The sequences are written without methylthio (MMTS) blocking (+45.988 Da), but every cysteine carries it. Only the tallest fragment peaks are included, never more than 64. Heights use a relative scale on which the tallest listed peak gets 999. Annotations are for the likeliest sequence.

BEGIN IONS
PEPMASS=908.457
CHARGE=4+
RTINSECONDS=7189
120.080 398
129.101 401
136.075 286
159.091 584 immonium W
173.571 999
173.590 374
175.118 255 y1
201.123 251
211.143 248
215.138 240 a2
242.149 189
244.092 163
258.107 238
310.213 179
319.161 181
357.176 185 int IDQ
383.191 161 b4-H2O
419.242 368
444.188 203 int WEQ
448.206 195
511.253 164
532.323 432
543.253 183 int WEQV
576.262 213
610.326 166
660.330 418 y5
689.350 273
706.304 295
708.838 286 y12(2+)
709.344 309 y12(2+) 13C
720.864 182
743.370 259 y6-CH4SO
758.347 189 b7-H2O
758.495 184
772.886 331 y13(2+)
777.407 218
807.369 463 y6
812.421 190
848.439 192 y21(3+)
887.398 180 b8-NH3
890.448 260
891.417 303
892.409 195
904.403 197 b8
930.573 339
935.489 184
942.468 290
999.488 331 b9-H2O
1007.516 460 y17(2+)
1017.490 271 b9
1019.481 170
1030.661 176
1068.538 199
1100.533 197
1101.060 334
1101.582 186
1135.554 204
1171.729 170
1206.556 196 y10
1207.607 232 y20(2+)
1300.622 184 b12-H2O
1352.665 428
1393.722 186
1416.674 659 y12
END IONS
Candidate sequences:
  EIGTM(+15.99)IDQIAETLWEQVLKPLGDNLM(+15.99)EENIR [0.90]
Monoisotopic mass: 3629.7957 Da | Explained intensity: 40% | Backbone bonds with an ion: 11 of 30 | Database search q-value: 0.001 | Source protein: Atlastin-2 (Atl2, Q6PA06) | Protein positions: 529-559 | Neutral mass: 3629.799 Da

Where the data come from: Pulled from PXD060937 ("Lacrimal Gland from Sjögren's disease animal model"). The sample under study is from Mus musculus. Sample details: material: lacrimal gland; strain: BALB/c; health: healthy control; time: 38 weeks of age; extract: urea lysate, S-Trap tryptic digest. Proteolysis was carried out with trypsin. Note that the data were acquired on Orbitrap Fusion ETD with HCD fragmentation.